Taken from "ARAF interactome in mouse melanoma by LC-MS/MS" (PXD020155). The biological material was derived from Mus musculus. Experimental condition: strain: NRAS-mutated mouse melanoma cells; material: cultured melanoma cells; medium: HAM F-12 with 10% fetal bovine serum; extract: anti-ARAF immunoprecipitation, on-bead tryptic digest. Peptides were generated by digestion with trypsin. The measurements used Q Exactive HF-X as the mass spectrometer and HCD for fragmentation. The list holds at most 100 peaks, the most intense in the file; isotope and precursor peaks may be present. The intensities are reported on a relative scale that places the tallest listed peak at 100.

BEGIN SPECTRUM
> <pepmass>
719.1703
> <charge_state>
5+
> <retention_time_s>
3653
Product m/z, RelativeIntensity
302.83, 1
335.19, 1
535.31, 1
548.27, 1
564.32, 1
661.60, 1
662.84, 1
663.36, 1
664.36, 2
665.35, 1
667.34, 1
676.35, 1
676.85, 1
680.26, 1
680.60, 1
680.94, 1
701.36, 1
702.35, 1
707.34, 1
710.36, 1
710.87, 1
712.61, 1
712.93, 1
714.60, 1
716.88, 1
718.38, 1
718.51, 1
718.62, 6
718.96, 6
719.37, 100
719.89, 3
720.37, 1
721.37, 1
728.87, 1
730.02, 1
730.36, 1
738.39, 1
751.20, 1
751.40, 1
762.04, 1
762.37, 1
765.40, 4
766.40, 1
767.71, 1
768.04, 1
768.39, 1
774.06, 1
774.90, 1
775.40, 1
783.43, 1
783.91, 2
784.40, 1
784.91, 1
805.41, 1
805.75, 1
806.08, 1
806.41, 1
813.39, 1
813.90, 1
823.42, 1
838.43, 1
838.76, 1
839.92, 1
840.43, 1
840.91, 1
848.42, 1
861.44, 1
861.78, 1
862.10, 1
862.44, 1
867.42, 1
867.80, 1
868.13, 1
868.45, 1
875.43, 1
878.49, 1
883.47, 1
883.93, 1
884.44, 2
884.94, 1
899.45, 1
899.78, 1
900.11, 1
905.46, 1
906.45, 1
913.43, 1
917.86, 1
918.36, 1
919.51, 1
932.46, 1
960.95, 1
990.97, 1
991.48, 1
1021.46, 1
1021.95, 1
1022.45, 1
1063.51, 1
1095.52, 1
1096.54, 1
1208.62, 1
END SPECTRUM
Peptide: TDHGRDKLIESVSQPSENHGILVSNITESLSTK
Certainty: 0.90
Modified residues: none
Chemical formula: C151H251N45O56
Bonds covered: 11 of 32
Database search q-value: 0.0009
Protein: KAT8 regulatory NSL complex subunit 1 (Kansl1, Q80TG1)
Organism: Mus musculus
Order not fixed by the main ion series: T1-V12, S13-Q14, P15-G20, S24-N25, S29-L30, S31-K33
Fragment matches: 335.19 -> y3, 535.31 -> y5, 664.36 -> y6, 665.35 -> y6 13C, 667.34 -> b12-18^2, 676.35 -> b12^2, 676.85 -> b12^2 13C, 730.02 -> b20^3, 730.36 -> b20^3 13C, 765.40 -> y7, 766.40 -> y7 13C, 767.71 -> b21^3, 768.04 -> b21^3 13C, 774.90 -> b14-18^2, 775.40 -> b14-18^2 13C, 783.91 -> b14^2, 805.41 -> b22^3, 805.75 -> b22^3 13C, 806.08 -> b22^3 13C2, 806.41 -> b22^3 13C3, 823.42 -> b15-18^2, 838.43 -> b23^3, 838.76 -> b23^3 13C, 861.44 -> y8-17, 867.42 -> b16-17^2, 878.49 -> y8, 905.46 -> b25^3